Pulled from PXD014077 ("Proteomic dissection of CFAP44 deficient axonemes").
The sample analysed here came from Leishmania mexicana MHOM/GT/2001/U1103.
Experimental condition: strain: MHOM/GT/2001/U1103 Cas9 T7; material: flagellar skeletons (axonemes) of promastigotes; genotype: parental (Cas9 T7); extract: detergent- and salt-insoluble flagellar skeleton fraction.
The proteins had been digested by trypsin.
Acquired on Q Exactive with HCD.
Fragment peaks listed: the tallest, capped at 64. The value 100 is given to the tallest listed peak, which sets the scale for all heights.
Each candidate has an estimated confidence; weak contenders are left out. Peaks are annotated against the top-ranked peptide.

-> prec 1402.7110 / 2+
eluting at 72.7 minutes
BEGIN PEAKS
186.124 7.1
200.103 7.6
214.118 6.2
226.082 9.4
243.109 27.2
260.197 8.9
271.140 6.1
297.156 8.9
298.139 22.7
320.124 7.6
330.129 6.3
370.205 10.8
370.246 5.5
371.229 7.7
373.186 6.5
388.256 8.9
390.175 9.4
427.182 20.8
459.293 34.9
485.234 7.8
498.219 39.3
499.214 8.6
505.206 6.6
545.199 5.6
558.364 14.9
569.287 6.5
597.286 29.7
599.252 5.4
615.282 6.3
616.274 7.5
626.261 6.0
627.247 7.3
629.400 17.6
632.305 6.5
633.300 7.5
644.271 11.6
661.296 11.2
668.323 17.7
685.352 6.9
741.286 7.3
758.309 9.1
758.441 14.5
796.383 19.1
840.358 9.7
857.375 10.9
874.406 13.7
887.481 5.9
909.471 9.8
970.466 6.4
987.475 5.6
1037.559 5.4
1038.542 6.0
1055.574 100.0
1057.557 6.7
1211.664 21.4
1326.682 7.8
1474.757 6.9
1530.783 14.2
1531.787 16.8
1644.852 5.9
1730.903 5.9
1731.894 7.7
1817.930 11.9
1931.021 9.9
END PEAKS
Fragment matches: 260.20: y2 | 388.26: y3 | 459.29: y4 | 558.36: y5 | 629.40: y6 | 758.44: y7 | 887.48: y8 | 1055.57: y10 | 1211.66: y12 | 1326.68: y13 | 1530.78: y15 | 1730.90: y17 | 1817.93: y18 | 909.47: y18++ | 1931.02: y19 | 243.11: b2 | 390.18: b3 | 505.21: b4 | 661.30: b6 | 874.41: b8 | 987.48: b9 | 370.25: y3-H2O | 371.23: y3-NH3 | 1037.56: y10-H2O | 1038.54: y10-NH3 | 226.08: b2-NH3 | 545.20: b5-NH3 | 644.27: b6-NH3 | 758.31: b7-NH3 | 857.38: b8-NH3 | 970.47: b9-NH3 | 633.30: a6 | 186.12: int. VN-CO | 200.10: int. AQ | 214.12: int. VN | 271.14: int. GVN | 298.14: int. PAE | 320.12: int. FDG | 330.13: int. AEE | 427.18: int. PAEE | 498.22: int. PAEEA | 597.29: int. PAEEAV | 1531.79: y15 M+1 | 1731.89: y17 M+1
Assignment: NQFDGVNVLSSLGFDGVPAEEAVAQLK
Match probability: 99%
PTMs: none
Formula: C124H194N32O42
Mass error: +1.6 ppm
Matched intensity: 79%
Bond coverage: 18 of 26
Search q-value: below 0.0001
Organism: Leishmania mexicana
Measured neutral mass: 2803.407 Da
Order not fixed by the main ion series: N1-Q2, G5-V6, N7-V8, S11-L12, G13-F14, G16-V17, P18-A19, L26-K27